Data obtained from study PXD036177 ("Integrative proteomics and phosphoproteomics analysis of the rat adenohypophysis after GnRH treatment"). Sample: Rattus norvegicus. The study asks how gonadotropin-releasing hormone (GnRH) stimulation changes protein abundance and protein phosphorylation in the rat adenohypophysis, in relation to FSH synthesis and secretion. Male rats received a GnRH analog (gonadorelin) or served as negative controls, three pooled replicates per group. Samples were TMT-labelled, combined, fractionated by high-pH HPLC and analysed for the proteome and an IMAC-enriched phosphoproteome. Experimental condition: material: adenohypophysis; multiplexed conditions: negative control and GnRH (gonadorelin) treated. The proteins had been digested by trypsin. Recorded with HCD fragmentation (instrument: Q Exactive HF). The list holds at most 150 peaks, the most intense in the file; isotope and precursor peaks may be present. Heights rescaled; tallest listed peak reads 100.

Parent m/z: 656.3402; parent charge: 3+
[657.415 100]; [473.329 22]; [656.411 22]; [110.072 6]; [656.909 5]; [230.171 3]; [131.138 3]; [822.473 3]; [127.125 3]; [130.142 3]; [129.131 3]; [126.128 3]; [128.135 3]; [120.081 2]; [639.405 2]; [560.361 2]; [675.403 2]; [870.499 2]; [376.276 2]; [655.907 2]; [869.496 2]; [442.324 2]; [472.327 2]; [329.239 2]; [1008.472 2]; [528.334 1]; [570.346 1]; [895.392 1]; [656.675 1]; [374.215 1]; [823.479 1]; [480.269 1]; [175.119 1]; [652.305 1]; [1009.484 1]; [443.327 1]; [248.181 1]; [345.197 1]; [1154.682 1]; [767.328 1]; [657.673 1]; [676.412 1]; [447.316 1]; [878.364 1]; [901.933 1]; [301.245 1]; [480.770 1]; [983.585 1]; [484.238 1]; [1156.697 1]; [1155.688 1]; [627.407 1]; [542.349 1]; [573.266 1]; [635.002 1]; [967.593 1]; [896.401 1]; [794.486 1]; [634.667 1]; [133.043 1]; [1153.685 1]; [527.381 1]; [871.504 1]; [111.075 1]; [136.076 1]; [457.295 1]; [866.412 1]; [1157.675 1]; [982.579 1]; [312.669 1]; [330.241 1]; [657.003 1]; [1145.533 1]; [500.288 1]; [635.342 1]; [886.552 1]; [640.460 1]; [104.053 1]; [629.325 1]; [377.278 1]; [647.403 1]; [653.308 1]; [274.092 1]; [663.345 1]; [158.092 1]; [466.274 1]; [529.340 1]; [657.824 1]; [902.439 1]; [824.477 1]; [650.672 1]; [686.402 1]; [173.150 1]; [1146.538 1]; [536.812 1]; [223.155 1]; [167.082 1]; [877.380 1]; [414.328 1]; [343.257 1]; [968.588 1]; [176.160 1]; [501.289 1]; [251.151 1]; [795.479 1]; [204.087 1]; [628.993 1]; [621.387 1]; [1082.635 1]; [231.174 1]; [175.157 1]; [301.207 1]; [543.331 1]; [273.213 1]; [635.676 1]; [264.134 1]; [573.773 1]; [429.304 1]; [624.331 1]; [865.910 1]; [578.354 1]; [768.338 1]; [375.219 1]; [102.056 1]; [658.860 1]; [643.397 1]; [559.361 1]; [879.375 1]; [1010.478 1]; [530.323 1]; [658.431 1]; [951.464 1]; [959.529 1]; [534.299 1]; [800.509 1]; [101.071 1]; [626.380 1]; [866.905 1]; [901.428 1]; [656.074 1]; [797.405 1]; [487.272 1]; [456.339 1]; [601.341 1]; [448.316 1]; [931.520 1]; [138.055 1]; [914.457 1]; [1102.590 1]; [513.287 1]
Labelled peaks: 101.07 is imm. Q, 110.07 is imm. H, 111.08 is imm. H M+1, 120.08 is imm. F, 126.13 is tag reporter, 127.13 is tag reporter, 128.14 is tag reporter, 129.13 is tag reporter, 130.14 is tag reporter, 131.14 is tag reporter, 136.08 is imm. Y, 158.09 is y1-17, 175.12 is y1, 230.17 is tag ion, 231.17 is tag ion M+1, 273.21 is a1, 301.21 is b1, 374.22 is y3, 375.22 is y3 M+1, 429.30 is a3, 457.30 is b3, 480.27 is b7(2+), 480.77 is b7(2+) M+1, 528.33 is b4, 529.34 is b4 M+1, 536.81 is b8(2+), 573.27 is y9(2+), 573.77 is y9(2+) M+1, 652.31 is y5, 653.31 is y5 M+1, 675.40 is b5, 676.41 is b5 M+1, 767.33 is y6, 768.34 is y6 M+1, 797.41 is b12(2+), 822.47 is b6, 823.48 is b6 M+1, 824.48 is b6 M+2, 877.38 is y7-18, 878.36 is y7-17, 895.39 is y7, 896.40 is y7 M+1, 959.53 is b7, 1008.47 is y8, 1009.48 is y8 M+1, 1145.53 is y9, 1146.54 is y9 M+1
Possible identities:
* (tmt)-AGVAFFHLQDYDQAR	99%
Mods: a TMT 6/10/11-plex tag on the N-terminus; Molecular formula: C87[13C]4H132N23[15N]O25; Calculated monoisotopic mass: 1965.9900 Da; Error: +4.5 ppm; Intensity explained: 21%; Backbone bonds with an ion: 11 of 14; Protein's organism: Rattus norvegicus; Order not shown by the fragments: G2-V3, Y11-D12, Q13-A14